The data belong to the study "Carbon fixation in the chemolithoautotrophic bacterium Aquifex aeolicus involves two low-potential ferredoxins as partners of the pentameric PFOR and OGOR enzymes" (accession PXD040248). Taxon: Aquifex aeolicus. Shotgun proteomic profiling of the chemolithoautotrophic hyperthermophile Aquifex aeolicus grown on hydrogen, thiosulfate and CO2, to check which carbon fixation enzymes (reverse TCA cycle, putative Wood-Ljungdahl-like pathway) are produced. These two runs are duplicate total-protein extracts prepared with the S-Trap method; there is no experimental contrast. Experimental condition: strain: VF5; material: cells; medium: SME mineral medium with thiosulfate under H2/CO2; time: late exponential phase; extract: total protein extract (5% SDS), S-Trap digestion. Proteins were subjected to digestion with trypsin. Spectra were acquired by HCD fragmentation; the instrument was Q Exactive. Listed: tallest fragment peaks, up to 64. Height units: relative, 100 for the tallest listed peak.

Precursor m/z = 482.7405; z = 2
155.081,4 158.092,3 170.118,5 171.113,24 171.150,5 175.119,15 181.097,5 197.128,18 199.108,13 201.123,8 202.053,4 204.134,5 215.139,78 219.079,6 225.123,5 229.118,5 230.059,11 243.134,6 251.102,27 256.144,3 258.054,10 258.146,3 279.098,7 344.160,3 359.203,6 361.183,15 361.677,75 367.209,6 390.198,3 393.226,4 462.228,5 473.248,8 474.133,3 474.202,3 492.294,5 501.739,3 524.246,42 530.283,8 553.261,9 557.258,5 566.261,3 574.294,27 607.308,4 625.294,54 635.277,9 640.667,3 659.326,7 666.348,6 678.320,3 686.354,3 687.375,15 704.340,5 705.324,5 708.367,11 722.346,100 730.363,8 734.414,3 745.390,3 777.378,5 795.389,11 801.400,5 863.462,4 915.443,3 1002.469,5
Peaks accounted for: 158.092 -> y1-NH3, 175.119 -> y1, 181.097 -> int PT-H2O, 199.108 -> int PT, 215.139 -> a2, 225.123 -> b2-H2O, 243.134 -> b2, 344.160 -> y3-NH3, 361.183 -> y3, 361.677 -> y6++, 524.246 -> y4, 625.294 -> y5, 704.340 -> y6-H2O, 705.324 -> y6-NH3, 722.346 -> y6
Suggested sequence: EIPTYGER, almost certain, 99%
PTMs: none
Elemental formula: C42H65N11O15
Calculated mass: 963.4662 Da
Intensity explained: 55%
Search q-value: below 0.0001
Taxon: Aquifex aeolicus
Observed mass: 963.466 Da
Residues the ladder does not order: E1-I2, G6-E7
Probably co-isolated: AVEIYGEGK (2+, m/z 483.25): 171.113 -> b2, 204.134 -> y2, 390.198 -> y4, 553.261 -> y5, 666.348 -> y6, 795.389 -> y7